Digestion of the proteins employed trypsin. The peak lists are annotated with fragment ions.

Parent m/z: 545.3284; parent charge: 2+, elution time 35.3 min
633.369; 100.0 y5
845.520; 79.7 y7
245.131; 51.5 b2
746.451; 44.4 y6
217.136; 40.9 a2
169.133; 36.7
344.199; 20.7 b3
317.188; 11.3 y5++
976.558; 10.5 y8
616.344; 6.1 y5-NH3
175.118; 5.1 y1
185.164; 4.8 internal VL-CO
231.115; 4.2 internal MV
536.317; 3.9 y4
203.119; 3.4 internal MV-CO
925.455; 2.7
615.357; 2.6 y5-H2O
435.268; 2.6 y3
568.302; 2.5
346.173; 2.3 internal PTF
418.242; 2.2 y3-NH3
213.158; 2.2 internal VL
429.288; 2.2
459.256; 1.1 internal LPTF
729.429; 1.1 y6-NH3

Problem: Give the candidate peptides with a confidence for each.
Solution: LMVLPTFLR (confidence 0.99)

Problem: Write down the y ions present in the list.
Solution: y1, y3, y4, y5, y6, y7 and y8.